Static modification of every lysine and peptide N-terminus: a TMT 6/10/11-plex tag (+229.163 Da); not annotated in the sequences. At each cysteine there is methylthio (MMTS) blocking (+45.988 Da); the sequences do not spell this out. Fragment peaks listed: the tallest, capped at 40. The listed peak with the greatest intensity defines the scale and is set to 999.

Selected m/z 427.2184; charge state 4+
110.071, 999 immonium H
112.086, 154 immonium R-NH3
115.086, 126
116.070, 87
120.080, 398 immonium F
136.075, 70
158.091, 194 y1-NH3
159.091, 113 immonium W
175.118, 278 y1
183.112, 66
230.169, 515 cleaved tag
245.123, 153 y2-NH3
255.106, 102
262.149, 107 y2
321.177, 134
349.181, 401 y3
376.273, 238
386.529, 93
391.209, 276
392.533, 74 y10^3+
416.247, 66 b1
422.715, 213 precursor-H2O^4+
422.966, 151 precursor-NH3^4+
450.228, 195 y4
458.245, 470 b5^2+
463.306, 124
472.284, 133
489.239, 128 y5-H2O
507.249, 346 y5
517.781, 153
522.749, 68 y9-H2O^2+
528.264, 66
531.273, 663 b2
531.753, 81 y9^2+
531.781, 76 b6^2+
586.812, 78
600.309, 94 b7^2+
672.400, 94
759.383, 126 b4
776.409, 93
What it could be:
1. WDLDRFHGTSSR | 99%
PTMs: only the fixed ones
Chemical formula: C72[13C]4H113N22[15N]O22
Theoretical neutral mass: 1704.8535 Da
Error: -5.3 ppm
Matched intensity: 76%
Bonds covered: 11 of 11
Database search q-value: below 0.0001
Neutral mass: 1704.844 Da

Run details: The study's record names Mus musculus and Rattus norvegicus. Proteolysis was carried out with trypsin. Instrument | Q Exactive HF.